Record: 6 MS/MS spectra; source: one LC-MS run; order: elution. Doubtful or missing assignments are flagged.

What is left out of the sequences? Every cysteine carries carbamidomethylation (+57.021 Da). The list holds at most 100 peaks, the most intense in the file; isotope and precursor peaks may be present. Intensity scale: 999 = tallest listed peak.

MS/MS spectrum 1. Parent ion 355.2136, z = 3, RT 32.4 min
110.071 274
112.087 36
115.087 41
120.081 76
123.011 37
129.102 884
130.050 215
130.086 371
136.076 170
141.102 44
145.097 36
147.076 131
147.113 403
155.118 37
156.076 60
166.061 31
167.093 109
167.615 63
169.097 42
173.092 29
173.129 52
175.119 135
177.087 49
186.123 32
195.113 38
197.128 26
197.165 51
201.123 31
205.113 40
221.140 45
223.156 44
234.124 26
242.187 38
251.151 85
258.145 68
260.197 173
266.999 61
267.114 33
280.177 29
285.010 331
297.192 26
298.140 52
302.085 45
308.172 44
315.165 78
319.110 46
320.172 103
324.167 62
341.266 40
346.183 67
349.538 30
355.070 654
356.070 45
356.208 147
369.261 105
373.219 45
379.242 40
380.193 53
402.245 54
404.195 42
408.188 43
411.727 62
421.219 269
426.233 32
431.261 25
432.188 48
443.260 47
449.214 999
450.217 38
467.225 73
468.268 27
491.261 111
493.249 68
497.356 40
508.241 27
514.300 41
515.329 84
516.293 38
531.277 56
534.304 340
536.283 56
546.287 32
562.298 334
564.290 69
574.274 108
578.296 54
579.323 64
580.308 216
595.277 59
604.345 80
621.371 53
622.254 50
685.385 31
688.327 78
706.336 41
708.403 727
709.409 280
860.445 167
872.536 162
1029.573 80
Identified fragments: y1 = 147.08, y3 = 315.17, y4 = 443.26, y6 = 685.39, y7^2+ = 411.73, y8^2+ = 468.27, b2 = 242.19, b3 = 379.24, b5 = 621.37, y1-NH3 = 130.05, y3-NH3 = 298.14, y4-NH3 = 426.23, b4-NH3 = 491.26, b5-NH3 = 604.35, precursor-NH3^3+ = 349.54, imm(H) = 110.07
ID: KLHELKPAQ (90%)
Intensity explained: 11%
Measured neutral mass: 1062.619 Da
Termini: one end was not made by the enzyme

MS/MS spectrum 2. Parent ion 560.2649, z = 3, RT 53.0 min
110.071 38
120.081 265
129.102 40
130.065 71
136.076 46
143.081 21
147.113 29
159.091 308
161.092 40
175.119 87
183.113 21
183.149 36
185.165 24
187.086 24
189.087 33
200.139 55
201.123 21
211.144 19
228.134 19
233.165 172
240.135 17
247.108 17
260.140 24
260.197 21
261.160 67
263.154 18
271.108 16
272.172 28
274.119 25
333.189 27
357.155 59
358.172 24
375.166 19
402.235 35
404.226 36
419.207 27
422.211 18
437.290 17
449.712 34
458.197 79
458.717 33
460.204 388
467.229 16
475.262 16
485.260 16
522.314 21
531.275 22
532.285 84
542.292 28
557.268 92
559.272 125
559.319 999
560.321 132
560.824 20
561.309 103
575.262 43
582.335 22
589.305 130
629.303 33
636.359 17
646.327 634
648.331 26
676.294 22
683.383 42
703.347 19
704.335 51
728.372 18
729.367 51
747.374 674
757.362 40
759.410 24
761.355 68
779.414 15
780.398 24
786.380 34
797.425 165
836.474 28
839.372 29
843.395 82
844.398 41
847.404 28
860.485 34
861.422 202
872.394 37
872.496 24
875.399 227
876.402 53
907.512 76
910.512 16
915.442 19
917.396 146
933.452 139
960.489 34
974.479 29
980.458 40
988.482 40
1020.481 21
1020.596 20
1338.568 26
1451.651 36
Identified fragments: y1 = 175.12, y4 = 629.30, y5 = 728.37, y6 = 843.40, y7 = 980.46, y10 = 1338.57, y11 = 1451.65, b2 = 228.13, a2 = 200.14, imm(H) = 110.07, imm(Y) = 136.08, y6 13C = 844.40
ID: NILDDQHDVYQYR (75%); alternatively none of these (25%)
Measured neutral mass: 1677.773 Da

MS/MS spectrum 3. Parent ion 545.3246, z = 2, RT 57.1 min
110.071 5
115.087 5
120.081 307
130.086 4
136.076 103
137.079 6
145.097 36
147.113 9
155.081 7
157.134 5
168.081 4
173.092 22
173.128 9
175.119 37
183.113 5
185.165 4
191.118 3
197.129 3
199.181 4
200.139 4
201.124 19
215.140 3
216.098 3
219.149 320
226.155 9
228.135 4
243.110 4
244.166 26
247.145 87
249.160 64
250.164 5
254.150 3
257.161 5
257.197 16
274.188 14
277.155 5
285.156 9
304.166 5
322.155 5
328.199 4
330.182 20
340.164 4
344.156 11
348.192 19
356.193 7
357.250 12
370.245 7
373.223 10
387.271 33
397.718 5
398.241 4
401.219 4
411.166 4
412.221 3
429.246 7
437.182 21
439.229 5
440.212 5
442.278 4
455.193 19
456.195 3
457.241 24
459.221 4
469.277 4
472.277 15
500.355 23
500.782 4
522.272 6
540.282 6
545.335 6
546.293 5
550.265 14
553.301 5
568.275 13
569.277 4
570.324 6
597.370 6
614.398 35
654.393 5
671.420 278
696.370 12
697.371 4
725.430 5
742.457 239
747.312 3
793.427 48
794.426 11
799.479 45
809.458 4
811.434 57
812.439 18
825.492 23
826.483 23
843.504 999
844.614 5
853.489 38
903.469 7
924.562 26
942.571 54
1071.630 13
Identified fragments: y1 = 175.12, y2 = 274.19, y3 = 387.27, y4 = 500.36, y5 = 614.40, y6 = 671.42, y7 = 742.46, y8 = 843.50, y9 = 942.57, b2 = 247.15, b3 = 348.19, y2-NH3 = 257.16, y3-NH3 = 370.25, y5-NH3 = 597.37, y6-NH3 = 654.39, y7-NH3 = 725.43, y8-H2O = 825.49, y8-NH3 = 826.48, y9-H2O = 924.56, b3-H2O = 330.18, b4-H2O = 401.22, a2 = 219.15, internal TA-CO = 145.10, internal TA-H2O = 155.08, internal TA = 173.09, internal VT-CO = 173.13, internal VT-H2O = 183.11, internal NI-CO = 200.14, internal VT = 201.12, internal NI = 228.14, internal AGN = 243.11, internal GNI = 285.16, internal TAGN = 344.16, internal AGNI = 356.19, internal GNII = 398.24, imm(F) = 120.08
ID: FVTAGNIIVR (99%)
Intensity explained: 77%
Measured neutral mass: 1088.635 Da
Termini: one end was not made by the enzyme

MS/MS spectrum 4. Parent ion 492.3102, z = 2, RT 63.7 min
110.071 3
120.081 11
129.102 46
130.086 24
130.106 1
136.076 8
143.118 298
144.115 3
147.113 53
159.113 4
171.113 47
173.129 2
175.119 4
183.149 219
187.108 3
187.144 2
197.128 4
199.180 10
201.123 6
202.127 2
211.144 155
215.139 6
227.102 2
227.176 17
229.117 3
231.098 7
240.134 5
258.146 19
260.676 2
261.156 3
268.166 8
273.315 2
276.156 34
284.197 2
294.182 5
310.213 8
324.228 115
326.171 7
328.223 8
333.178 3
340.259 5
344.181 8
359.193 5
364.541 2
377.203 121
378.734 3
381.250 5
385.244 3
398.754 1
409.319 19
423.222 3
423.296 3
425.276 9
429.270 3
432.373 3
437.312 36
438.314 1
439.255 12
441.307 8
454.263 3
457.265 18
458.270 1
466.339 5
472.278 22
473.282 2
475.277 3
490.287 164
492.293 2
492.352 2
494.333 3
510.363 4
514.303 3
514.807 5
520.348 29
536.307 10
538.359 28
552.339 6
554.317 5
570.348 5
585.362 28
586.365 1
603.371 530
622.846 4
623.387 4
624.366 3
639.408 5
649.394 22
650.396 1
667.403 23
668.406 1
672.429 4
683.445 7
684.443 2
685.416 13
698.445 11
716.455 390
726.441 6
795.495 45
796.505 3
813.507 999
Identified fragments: y1 = 147.11, y2 = 276.16, y3 = 377.20, y4 = 490.29, y5 = 603.37, y6 = 716.46, y7 = 813.51, b2 = 171.11, b3 = 268.17, b4 = 381.25, b5 = 494.33, y1-H2O = 129.10, y1-NH3 = 130.09, y2-H2O = 258.15, y3-H2O = 359.19, y4-H2O = 472.28, y5-H2O = 585.36, y6-H2O = 698.45, y7-H2O = 795.50, a2 = 143.12, a5 = 466.34, internal IP-CO = 183.15, internal LT-CO = 187.14, internal LT-H2O = 197.13, internal LL-CO = 199.18, internal IP = 211.14, internal LT = 215.14, internal LL = 227.18, internal TE = 231.10, internal LLT-H2O = 310.21, internal IPL = 324.23, internal LTE-H2O = 326.17, internal LLT = 328.22, internal LLL = 340.26, internal LTE = 344.18, internal IPLL = 437.31, internal LLLT = 441.31, internal LLTE = 457.27, internal PLLLT = 538.36, internal PLLLTE = 667.40, y1-H2O 13C = 130.11, internal IPLL 13C = 438.31, internal LLTE 13C = 458.27, y4-H2O 13C = 473.28, y5-H2O 13C = 586.37, internal PLLLTE 13C = 668.41, y7-H2O 13C = 796.51
ID: GIPLLLTEK (99%)
Intensity explained: 93%
Measured neutral mass: 982.606 Da
Termini: one end was not made by the enzyme

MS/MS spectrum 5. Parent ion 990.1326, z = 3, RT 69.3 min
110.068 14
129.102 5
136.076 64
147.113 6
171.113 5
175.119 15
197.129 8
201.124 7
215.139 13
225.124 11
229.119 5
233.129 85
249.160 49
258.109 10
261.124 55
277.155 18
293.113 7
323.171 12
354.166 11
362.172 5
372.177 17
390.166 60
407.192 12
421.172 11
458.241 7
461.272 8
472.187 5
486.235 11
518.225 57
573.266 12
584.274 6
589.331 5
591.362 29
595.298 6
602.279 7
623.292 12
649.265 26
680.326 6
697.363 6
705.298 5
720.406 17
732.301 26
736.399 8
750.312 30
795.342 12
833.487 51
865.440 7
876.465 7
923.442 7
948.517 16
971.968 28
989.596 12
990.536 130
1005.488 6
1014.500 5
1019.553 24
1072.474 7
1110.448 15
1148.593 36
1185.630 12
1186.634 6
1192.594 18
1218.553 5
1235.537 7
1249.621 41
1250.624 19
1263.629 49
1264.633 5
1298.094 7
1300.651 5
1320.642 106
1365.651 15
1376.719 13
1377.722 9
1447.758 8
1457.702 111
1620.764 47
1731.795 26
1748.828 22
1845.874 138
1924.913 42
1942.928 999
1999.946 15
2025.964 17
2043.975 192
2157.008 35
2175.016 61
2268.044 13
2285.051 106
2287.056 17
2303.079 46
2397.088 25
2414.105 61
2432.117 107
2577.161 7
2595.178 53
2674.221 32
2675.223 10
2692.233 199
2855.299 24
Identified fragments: no ion series assigned
ID: no confident match
Measured neutral mass: 2967.376 Da

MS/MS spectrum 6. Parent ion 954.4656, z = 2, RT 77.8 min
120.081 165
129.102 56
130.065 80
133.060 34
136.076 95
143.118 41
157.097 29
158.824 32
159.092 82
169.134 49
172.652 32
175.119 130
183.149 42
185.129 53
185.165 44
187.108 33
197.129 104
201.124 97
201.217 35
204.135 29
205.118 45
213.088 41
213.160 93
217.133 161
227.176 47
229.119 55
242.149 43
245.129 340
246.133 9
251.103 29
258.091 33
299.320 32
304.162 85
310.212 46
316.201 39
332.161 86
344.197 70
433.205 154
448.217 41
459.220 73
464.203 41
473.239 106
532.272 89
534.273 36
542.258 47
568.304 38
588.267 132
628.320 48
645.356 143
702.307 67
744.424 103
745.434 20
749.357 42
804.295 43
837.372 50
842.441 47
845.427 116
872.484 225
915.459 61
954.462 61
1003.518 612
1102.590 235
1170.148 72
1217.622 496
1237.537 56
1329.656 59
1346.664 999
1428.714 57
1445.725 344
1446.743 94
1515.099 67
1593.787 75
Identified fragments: y1 = 175.12, y2 = 304.16, y3 = 433.21, y4 = 532.27, y5 = 645.36, y6 = 744.42, y7 = 872.48, y8 = 1003.52, y9 = 1102.59, y10 = 1217.62, y11 = 1346.66, y12 = 1445.73, y14^2+ = 845.43, y12-NH3 = 1428.71, precursor^2+ = 954.46, internal VI-CO = 185.17, internal VE-CO = 201.12, internal VI = 213.16, internal PF-CO = 217.13, internal VE = 229.12, internal PF = 245.13, internal SPF = 332.16, internal PFV = 344.20, internal PFVE = 473.24, internal PFVED = 588.27, imm(F) = 120.08, internal PF 13C = 246.13, y6 13C = 745.43
ID: MSPFVEDVMQVIVEER (99%)
Intensity explained: 70%
Measured neutral mass: 1906.917 Da
Termini: one end was not made by the enzyme

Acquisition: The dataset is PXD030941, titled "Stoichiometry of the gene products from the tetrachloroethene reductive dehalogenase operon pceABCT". Cleavage enzyme: trypsin. Spectra were acquired on Orbitrap Exploris 480.